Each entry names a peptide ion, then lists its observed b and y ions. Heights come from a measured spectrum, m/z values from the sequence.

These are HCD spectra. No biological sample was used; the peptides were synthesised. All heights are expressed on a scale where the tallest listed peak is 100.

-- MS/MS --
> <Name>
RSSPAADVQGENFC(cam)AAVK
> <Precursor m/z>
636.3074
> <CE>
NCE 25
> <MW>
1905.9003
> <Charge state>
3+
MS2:
147.113;10[y1] 214.616;1[b4 2+] 246.181;6[y2] 250.135;1[b5 2+]
285.653;5[b6 2+] 317.218;5[y3] 331.172;3[b3] 343.167;16[b7 2+]
348.181;1[y6 2+] 388.255;5[y4] 392.701;19[b8 2+] 405.202;2[y7 2+]
456.730;4[b9 2+] 485.241;10[b10 2+] 498.234;3[y9 2+] 499.262;13[b5]
548.286;11[y5] 549.762;2[b11 2+] 562.264;10[y10 2+] 570.299;14[b6]
606.784;2[b12 2+] 611.798;3[y11 2+] 680.318;6[b13 2+] 685.326;100[b7]
695.354;12[y6] 784.395;33[b8] 795.852;3[b15 2+] 809.397;19[y7]
831.370;4[b16 2+] 912.453;13[b9] 938.440;9[y8] 969.475;3[b10]
995.461;52[y9] 1098.517;2[b11] 1123.520;17[y10]

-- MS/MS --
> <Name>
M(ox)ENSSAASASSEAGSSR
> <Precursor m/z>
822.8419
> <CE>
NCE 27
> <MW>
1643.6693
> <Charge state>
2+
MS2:
175.119;3[y1] 262.151;6[y2] 277.085;36[b2] 349.183;7[y3]
391.128;24[b3] 406.204;15[y4] 477.242;21[y5] 478.160;20[b4]
565.192;6[b5] 606.284;9[y6] 636.229;12[b6] 693.316;22[y7]
707.266;13[b7] 780.348;55[y8] 794.299;6[b8] 851.385;42[y9]
865.336;3[b9] 938.417;100[y10] 1009.454;85[y11] 1080.492;49[y12]
1167.524;48[y13] 1239.479;4[b13] 1254.556;38[y14] 1368.599;31[y15]
1497.641;4[y16]

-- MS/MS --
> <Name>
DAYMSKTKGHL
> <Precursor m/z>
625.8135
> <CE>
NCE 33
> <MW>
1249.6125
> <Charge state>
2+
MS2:
187.071;31[b2] 269.161;24[y2] 326.182;22[y3] 350.135;91[b3]
451.250;30[y8 2+] 454.277;21[y4] 532.781;60[y9 2+] 555.325;36[y5]
560.266;35[b10 2+] 568.300;18[y10 2+] 683.420;27[y6] 770.452;100[y7]
901.492;79[y8] 1064.556;18[y9]

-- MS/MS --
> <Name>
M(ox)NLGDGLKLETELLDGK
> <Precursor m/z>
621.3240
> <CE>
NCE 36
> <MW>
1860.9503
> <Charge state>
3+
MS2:
147.113;20[y1] 204.134;100[y2] 262.086;63[b2] 319.161;65[y3]
375.170;23[b3] 432.245;33[y4] 545.329;25[y5] 573.324;16[y10 2+]
658.377;8[y12 2+] 674.372;13[y6] 715.891;2[y13 2+] 717.324;2[b7]
744.401;22[y14 2+] 775.420;36[y7] 800.943;9[y15 2+] 904.462;33[y8]
1017.546;39[y9] 1145.641;12[y10]

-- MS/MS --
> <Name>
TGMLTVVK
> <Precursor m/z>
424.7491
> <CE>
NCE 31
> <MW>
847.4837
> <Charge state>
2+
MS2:
147.113;56[y1] 159.076;66[b2] 246.181;65[y2] 290.117;20[b3]
345.250;28[y3] 403.201;15[b4] 446.297;67[y4] 559.381;100[y5]
690.422;71[y6] 747.443;96[y7]

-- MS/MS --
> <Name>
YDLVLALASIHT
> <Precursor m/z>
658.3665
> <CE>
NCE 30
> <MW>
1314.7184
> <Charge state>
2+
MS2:
120.066;6[y1] 257.124;52[y2] 279.098;72[b2] 370.208;7[y3]
392.182;100[b3] 413.245;4[y8 2+] 457.241;17[y4] 491.250;24[b4]
528.278;34[y5] 604.334;4[b5] 641.362;36[y6] 675.371;5[b6]
712.399;54[y7] 825.483;80[y8] 924.551;28[y9] 1037.635;11[y10]
1152.662;5[y11]

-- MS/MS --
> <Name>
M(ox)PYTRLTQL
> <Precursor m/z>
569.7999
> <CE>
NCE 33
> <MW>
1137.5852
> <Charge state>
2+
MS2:
132.102;22[y1] 245.095;20[b2] 260.160;10[y2] 333.157;3[b5 2+]
361.208;5[y3] 389.699;3[b6 2+] 408.159;14[b3] 440.223;7[b7 2+]
496.282;26[y8 2+] 504.253;14[b8 2+] 630.393;17[y5] 665.308;7[b5]
731.441;80[y6] 778.392;6[b6] 879.439;19[b7] 894.504;100[y7]
991.557;98[y8] 1007.498;7[b8]

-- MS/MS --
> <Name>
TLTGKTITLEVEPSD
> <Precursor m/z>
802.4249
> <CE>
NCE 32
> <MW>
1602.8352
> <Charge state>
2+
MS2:
134.045;2[y1] 215.139;7[b2] 221.077;20[y2] 318.130;100[y3]
447.172;4[y4] 501.303;5[b5] 602.351;6[b6] 715.435;7[b7]
816.483;2[b8] 1058.609;6[b10] 1157.678;4[b11] 1286.720;10[b12]

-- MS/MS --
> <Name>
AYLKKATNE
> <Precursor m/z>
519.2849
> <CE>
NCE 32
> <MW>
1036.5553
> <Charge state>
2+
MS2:
148.060;45[y1] 235.108;87[b2] 262.103;16[y2] 348.192;10[b3]
363.151;3[y3] 402.235;48[y7 2+] 445.758;55[b8 2+] 483.766;48[y8 2+]
562.283;35[y5] 604.382;6[b5] 675.419;6[b6] 690.378;81[y6]
776.466;13[b7] 803.462;100[y7] 890.509;6[b8] 966.525;3[y8]